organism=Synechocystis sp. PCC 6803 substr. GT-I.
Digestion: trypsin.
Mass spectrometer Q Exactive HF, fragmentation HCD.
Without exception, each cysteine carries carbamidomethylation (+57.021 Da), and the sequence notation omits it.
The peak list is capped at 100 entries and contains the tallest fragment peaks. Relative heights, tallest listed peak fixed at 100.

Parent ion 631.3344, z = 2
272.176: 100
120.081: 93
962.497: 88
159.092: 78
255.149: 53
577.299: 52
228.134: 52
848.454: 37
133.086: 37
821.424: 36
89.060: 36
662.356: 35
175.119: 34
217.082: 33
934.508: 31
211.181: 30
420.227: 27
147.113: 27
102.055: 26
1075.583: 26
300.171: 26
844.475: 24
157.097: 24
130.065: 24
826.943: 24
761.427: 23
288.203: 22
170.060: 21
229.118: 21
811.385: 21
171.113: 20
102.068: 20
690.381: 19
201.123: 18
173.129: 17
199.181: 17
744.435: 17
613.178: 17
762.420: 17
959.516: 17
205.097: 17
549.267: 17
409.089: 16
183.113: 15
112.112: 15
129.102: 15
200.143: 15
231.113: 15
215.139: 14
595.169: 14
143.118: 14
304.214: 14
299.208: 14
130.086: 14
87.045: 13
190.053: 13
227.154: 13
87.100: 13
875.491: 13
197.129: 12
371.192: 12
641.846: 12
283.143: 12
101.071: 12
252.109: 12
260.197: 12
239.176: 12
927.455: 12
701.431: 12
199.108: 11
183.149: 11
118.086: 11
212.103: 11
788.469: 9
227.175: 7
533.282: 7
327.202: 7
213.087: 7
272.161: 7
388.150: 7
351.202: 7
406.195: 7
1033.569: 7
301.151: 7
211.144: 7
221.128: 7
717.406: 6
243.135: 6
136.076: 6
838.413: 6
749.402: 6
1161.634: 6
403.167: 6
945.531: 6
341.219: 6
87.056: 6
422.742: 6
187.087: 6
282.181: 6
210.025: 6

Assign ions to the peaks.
{"y(1)": 147.113, "y(2)": 260.197, "y(3)": 420.227, "y(4)": 549.267, "y(5)": 662.356, "y(6)": 761.427, "y(7)": 848.454, "y(8)": 962.497, "y(9)": 1075.583, "b(2)": 300.171, "y(1)-H2O": 129.102, "y(1)-NH3": 130.086, "a(2)": 272.176, "NSV internal": 301.151, "LEC internal": 403.167, "imm. N": 87.056, "imm. E": 102.055, "imm. W": 159.092}

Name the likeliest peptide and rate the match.
1. WLNSVLECLK	0.99

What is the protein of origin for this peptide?
Phytochrome-like protein cph2 (cph2, Q55434), residues 712 to 721.

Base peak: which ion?
The ion at m/z 272.176 is a(2), corresponding to the first 2 residues (WL), charge 1+, minus CO.